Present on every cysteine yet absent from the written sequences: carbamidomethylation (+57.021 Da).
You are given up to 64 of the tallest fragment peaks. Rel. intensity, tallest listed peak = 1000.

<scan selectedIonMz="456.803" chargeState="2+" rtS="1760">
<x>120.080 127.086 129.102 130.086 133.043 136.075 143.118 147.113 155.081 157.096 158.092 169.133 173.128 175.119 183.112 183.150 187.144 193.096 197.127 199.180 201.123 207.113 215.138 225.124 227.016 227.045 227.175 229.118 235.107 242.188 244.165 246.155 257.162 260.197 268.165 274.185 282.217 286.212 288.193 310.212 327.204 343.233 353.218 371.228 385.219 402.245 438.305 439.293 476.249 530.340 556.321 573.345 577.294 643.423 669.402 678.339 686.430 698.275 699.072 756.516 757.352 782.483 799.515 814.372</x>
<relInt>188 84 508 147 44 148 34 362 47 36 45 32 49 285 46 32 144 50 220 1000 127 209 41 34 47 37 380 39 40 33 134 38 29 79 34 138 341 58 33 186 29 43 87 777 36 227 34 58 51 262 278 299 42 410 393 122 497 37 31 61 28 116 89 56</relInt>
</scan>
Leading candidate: LLIK(carb)QVR (fairly confident)
Molecular formula: C41H77N13O10 | Matched intensity: 40% | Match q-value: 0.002 | Source protein: Myosin-10 (MYH10, P35580) | Species: Homo sapiens
Annotation:
199.180 a2
686.430 y5
669.402 y5-NH3
227.175 b2
573.345 y4
175.119 y1
556.321 y4-NH3
402.245 y3
274.185 y2
782.483 y6-NH3
799.515 y6
158.092 y1-NH3
385.219 y3-NH3
257.162 y2-NH3

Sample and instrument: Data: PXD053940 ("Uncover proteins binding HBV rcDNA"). The material is from Homo sapiens. The sample: strain: HepG2-NTCP-K7; material: cell extract; time: 5 min; extract: streptavidin bead pull-down, urea elution. Protease used: trypsin. Instrument: Orbitrap Exploris 480; fragmentation: HCD.